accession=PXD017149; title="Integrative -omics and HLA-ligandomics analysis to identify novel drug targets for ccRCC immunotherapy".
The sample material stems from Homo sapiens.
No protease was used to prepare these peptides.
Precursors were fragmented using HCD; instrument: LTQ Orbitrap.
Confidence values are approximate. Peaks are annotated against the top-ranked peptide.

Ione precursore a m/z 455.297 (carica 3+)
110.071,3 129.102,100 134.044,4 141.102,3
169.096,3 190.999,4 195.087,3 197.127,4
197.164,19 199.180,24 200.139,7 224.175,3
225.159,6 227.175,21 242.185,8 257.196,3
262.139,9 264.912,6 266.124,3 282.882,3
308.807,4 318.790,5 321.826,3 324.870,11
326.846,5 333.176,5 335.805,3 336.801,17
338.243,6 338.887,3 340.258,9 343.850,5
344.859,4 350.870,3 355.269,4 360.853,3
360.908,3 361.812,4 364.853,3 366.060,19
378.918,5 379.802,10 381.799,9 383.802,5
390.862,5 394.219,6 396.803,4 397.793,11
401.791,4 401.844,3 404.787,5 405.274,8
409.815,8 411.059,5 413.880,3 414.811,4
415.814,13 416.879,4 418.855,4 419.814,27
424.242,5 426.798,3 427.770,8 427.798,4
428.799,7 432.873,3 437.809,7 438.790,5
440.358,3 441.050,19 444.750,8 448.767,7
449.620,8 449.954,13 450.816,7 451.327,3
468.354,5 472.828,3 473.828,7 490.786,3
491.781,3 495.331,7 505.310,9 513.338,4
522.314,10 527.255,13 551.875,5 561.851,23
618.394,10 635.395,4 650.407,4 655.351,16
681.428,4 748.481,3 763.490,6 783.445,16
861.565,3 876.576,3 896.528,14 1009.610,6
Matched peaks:
134.044	y1 +D
262.139	y2 +K
333.176	y3 +A
527.255	y5 +GH
655.351	y6 +K
783.445	y7 +K
896.528	y8 +I
448.767	y8++
1009.610	y9 +I
505.310	y9++
561.851	y10++ +I
618.394	y11++ +I
242.185	b2 +KI
355.269	b3 +I
468.354	b4 +I
551.875	b10++
224.175	b2-H2O
225.159	b2-NH3
338.243	b3-NH3
451.327	b4-NH3
440.358	a4
449.620	p-NH3+++
266.124	int(GHA)
340.258	int(III)
394.219	int(KGHA)
110.071	immonium H
449.954	p-NH3+++ isotope
Top candidate: KIIIIKKGHAKD
Match confidence: almost certain, 99%
Calculated monoisotopic mass: 1362.8711 Da
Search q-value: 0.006
Organism: Homo sapiens
Residues whose order the peaks leave open: G8-H9